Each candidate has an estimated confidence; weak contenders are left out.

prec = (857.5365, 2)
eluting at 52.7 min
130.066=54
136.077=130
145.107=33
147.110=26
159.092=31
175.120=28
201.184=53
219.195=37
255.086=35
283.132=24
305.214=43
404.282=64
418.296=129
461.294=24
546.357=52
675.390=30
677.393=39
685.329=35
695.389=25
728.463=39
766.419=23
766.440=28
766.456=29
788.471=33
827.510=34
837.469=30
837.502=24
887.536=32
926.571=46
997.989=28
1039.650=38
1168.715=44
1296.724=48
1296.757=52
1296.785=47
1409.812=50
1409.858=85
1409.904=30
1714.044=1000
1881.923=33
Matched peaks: y(1) +R at 175.12, y(9) at 827.51, y(10) +V at 926.57, y(11) +I at 1039.65, y(12) +E at 1168.72, y(13) +Q at 1296.76, b(1) +(+304.21)-L at 418.30, b(2) +Q at 546.36, b(3) +E at 675.39, b(4) +I at 788.47, b(5) +V at 887.54, b(12)-NH3 at 1409.81, prec at 1714.04, tag ion at 305.21
Plausible peptides: {"(+304.21)-LQEIVVGAAAVAIR": 0.90}
Formula: C70[13C]7H136N21[15N]O21; Monoisotopic mass: 1713.0456 Da; Precursor mass error: +7.5 ppm; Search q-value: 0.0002; Precursor neutral mass: 1713.058 Da

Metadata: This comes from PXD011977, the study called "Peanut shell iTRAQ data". organism=Arachis hypogaea. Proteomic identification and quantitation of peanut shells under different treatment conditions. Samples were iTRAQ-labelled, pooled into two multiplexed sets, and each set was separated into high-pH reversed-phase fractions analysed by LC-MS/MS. Sample conditions: run type: fraction series; material: shell; extract: high-pH reversed-phase peptide fraction; itraq channels: mixed treatment conditions. The sample was digested using trypsin. The mass spectrometer was TripleTOF 5600.